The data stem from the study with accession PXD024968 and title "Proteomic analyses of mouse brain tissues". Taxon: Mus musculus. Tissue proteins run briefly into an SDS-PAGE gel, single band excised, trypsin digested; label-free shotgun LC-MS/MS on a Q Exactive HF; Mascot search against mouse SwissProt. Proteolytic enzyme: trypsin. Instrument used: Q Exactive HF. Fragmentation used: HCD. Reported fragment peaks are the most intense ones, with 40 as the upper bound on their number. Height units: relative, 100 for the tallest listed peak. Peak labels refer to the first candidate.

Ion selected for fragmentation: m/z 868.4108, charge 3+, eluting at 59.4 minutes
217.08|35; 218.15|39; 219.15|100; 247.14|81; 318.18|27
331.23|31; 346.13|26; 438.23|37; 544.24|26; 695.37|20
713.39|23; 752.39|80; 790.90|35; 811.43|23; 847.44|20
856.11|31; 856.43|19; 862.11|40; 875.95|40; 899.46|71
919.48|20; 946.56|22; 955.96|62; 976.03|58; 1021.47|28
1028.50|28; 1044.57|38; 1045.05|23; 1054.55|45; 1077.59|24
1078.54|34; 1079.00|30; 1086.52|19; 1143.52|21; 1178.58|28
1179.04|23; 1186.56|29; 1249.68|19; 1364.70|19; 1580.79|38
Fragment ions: 217.08: internal-SE; 218.15: y(2); 219.15: a(2); 247.14: b(2); 318.18: b(3); 331.23: y(3); 544.24: b(5)-H2O; 790.90: y(15)^2+; 847.44: y(16)^2+; 875.95: y(17)^2+; 946.56: y(9); 955.96: y(18)^2+; 1021.47: y(19)^2+; 1077.59: y(10); 1079.00: y(20)^2+; 1143.52: y(21)^2+; 1179.04: y(22)^2+; 1249.68: y(12); 1364.70: y(13); 1580.79: y(15)
Proposed peptide: VFAEN(+0.98)MC(+57.02)GLSEDATMTKESAVIAK, probability 85%; else VFAENMC(+57.02)GLSEDATMTKESAVIAK isolated at M+1, probability 10%
The extra dalton could be deamidation or an isotope peak.
Formula: C109H179N27O40S3
Calculated monoisotopic mass: 2602.1965 Da
Matched intensity: 51%
Bond coverage: 14 of 23
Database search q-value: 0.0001
Protein match: Myosin-binding protein C, slow-type (Mybpc1, A0A571BEN1)
Species: Mus musculus
Measured neutral mass: 2602.211 Da
Residues whose order the peaks leave open: V1-F2, S10-E11, A13-T14, T16-V21, A23-K24